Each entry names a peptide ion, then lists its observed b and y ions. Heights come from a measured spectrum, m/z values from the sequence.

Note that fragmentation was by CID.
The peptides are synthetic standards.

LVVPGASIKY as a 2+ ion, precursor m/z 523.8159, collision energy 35
mz[735.404]=1000 [y7]
mz[213.160]=420 [b2]
mz[834.472]=400 [y8]
mz[312.228]=320 [b3]
mz[417.740]=320 [y8^2]
mz[737.456]=90 [b8]
mz[310.176]=80 [y2]
mz[368.205]=70 [y7^2]
mz[865.551]=70 [b9]
mz[182.081]=30 [y1]
mz[433.279]=30 [b9^2]
mz[537.340]=20 [b6]
mz[638.351]=10 [y6]

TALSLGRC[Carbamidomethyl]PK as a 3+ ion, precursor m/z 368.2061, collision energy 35
mz[465.763]=1000 [y8^2]
mz[501.282]=160 [y9^2]
mz[409.221]=100 [y7^2]
mz[173.092]=90 [b2]
mz[486.292]=40 [b5]
mz[430.226]=30 [b8^2]
mz[478.753]=10 [b9^2]

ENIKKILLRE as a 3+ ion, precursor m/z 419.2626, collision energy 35
mz[530.330]=1000 [y4]
mz[322.211]=333 [y5^2]
mz[386.258]=333 [y6^2]
mz[450.305]=333 [y7^2]
mz[506.848]=333 [y8^2]
mz[554.864]=333 [b9^2]
mz[643.414]=167 [y5]

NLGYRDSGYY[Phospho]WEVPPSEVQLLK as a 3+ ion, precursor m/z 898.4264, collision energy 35
mz[1010.588]=1000 [y9]
mz[505.798]=760 [y9^2]
mz[842.346]=580 [b13^2]
mz[792.811]=510 [b12^2]
mz[834.408]=150 [y13^2]
mz[1683.684]=130 [b13]
mz[728.290]=100 [b11^2]
mz[913.535]=90 [y8]
mz[1109.656]=70 [y10]
mz[1274.083]=60 [b21^2]
mz[816.483]=50 [y7]
mz[1269.494]=50 [b10]
mz[555.332]=40 [y10^2]
mz[719.347]=40 [b6]
mz[712.893]=30 [y12^2]
mz[806.379]=30 [b7]
mz[360.177]=20 [b6^2]
mz[457.271]=20 [y8^2]
mz[600.408]=20 [y5]
mz[729.451]=20 [y6]
mz[863.401]=20 [b8]
mz[1047.436]=20 [b17^2]
mz[1160.999]=20 [b19^2]
mz[1238.699]=20 [y11]
mz[1455.573]=20 [b11]
mz[1584.615]=20 [b12]
mz[619.853]=10 [y11^2]
mz[635.250]=10 [b10^2]
mz[1096.970]=10 [b18^2]
mz[1217.541]=10 [b20^2]
mz[1233.573]=10 [y20^2]

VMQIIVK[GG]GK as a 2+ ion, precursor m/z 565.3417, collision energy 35
mz[545.341]=1000 [y4]
mz[658.425]=910 [y5]
mz[771.509]=710 [y6]
mz[359.175]=550 [b3]
mz[446.272]=530 [y3]
mz[450.287]=530 [y7^2]
mz[899.567]=450 [y7]
mz[472.259]=440 [b4]
mz[585.343]=330 [b5]
mz[515.807]=310 [y8^2]
mz[684.411]=280 [b6]
mz[926.549]=280 [b7]
mz[204.134]=170 [y2]
mz[231.116]=160 [b2]
mz[983.571]=110 [b8]
mz[329.716]=50 [y5^2]
mz[463.778]=30 [b7^2]
mz[386.258]=10 [y6^2]
mz[492.289]=10 [b8^2]
mz[1030.608]=10 [y8]

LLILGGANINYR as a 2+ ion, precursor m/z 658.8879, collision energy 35
mz[864.432]=1000 [y8]
mz[977.516]=410 [y9]
mz[545.804]=350 [y10^2]
mz[807.411]=350 [y7]
mz[340.259]=280 [b3]
mz[865.551]=270 [b9]
mz[227.175]=190 [b2]
mz[679.352]=160 [y5]
mz[452.225]=150 [y3]
mz[453.344]=150 [b4]
mz[1090.600]=100 [y10]
mz[510.365]=90 [b5]
mz[638.424]=90 [b7]
mz[750.389]=90 [y6]
mz[489.262]=70 [y9^2]
mz[565.309]=60 [y4]
mz[338.182]=50 [y2]
mz[567.386]=40 [b6]
mz[979.594]=40 [b10]
mz[752.466]=30 [b8]
mz[602.346]=20 [y11^2]
mz[1142.657]=20 [b11]

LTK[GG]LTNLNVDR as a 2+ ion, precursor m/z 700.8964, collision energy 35
mz[593.831]=1000 [y9^2]
mz[831.432]=830 [y7]
mz[944.516]=710 [y8]
mz[644.354]=540 [y10^2]
mz[503.257]=360 [y4]
mz[457.277]=320 [b3]
mz[730.384]=310 [y6]
mz[570.361]=290 [b4]
mz[616.341]=220 [y5]
mz[671.409]=160 [b5]
mz[290.146]=120 [y2]
mz[898.536]=120 [b7]
mz[389.214]=110 [y3]
mz[1111.647]=90 [b9]
mz[1226.674]=70 [b10]
mz[785.452]=60 [b6]
mz[1012.579]=50 [b8]
mz[1186.654]=50 [y9]
mz[472.762]=30 [y8^2]
mz[336.208]=20 [b5^2]
mz[613.841]=20 [b10^2]
mz[506.793]=10 [b8^2]

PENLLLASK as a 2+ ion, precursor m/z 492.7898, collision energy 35
mz[758.477]=1000 [y7]
mz[531.350]=350 [y5]
mz[227.103]=310 [b2]
mz[418.266]=310 [y4]
mz[887.520]=280 [y8]
mz[341.146]=220 [b3]
mz[305.182]=210 [y3]
mz[644.434]=190 [y6]
mz[454.230]=160 [b4]
mz[234.145]=130 [y2]
mz[567.314]=90 [b5]
mz[680.398]=80 [b6]
mz[751.435]=50 [b7]
mz[147.113]=20 [y1]
mz[838.467]=20 [b8]
mz[379.742]=10 [y7^2]

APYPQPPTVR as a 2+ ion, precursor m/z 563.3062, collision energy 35
mz[794.452]=1000 [y7]
mz[479.261]=790 [y8^2]
mz[397.730]=620 [y7^2]
mz[569.341]=460 [y5]
mz[332.160]=220 [b3]
mz[957.515]=130 [y8]
mz[527.788]=120 [y9^2]
mz[697.399]=80 [y6]
mz[557.272]=70 [b5]
mz[472.288]=40 [y4]
mz[169.097]=30 [b2]
mz[951.493]=30 [b9]
mz[285.174]=20 [y5^2]
mz[429.213]=20 [b4]
mz[175.119]=10 [y1]
mz[349.203]=10 [y6^2]

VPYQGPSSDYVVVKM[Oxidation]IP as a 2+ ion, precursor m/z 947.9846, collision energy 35
mz[890.453]=1000 [b16^2]
mz[1391.684]=370 [b13]
mz[1292.616]=270 [b12]
mz[1193.547]=210 [b11]
mz[833.911]=160 [b15^2]
mz[488.250]=130 [b4]
mz[1094.479]=80 [b10]
mz[801.490]=70 [y7]
mz[1519.779]=70 [b14]
mz[849.924]=60 [y15^2]
mz[898.450]=60 [y16^2]
mz[931.416]=60 [b9]
mz[504.285]=50 [y4]
mz[816.389]=50 [b8]
mz[603.353]=40 [y5]
mz[702.422]=30 [y6]
mz[760.393]=30 [b14^2]
mz[1407.719]=30 [y13]
mz[482.780]=20 [y8^2]
mz[768.392]=20 [y14^2]
mz[964.554]=20 [y8]
mz[729.357]=10 [b7]
mz[1350.697]=10 [y12]